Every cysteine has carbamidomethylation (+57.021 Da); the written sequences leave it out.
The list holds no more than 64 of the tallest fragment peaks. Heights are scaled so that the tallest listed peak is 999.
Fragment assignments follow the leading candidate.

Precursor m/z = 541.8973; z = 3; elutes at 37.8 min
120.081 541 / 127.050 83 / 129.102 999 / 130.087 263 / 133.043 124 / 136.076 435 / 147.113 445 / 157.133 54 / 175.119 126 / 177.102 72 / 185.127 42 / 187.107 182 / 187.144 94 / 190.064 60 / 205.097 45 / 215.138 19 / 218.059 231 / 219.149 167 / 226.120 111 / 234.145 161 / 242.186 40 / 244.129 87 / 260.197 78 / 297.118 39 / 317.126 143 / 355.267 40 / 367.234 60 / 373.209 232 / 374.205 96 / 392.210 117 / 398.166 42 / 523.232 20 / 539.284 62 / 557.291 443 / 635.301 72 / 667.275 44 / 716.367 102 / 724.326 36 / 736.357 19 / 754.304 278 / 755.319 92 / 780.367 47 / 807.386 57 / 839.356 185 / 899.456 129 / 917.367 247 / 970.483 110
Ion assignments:
- immonium F, 120.08
- y1-H2O, 129.10
- y1-NH3, 130.09
- a1, 133.04
- immonium Y, 136.08
- y1, 147.11
- a2, 190.06
- b2, 218.06
- y2, 234.15
- DK internal, 244.13
- b3, 317.13
- y4-H2O, 374.21
- y4, 392.21
- y9++, 523.23
- y6, 667.28
- y7, 754.30
- y8, 917.37
Best match: CGVFDKYSCDGTSK (99%)
PTMs: only the fixed ones
Formula: C67H102N18O25S2
Theoretical neutral mass: 1622.6705 Da
Share of listed intensity explained: 60%
Backbone bonds with an ion: 9 of 13

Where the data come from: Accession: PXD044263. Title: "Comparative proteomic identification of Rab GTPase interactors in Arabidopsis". The biological material was derived from Arabidopsis thaliana. Sample details: strain: Col-0; material: roots; treatment: naphthyl acetic acid; dose: 5 µM; time: 3 days after treatment (17 days growth); medium: 0.3x Murashige and Skoog, 1% sucrose, liquid; extract: anti-GFP co-immunoprecipitation of crosslinked microsomes. Proteins were digested with trypsin. Which instrument? Q Exactive.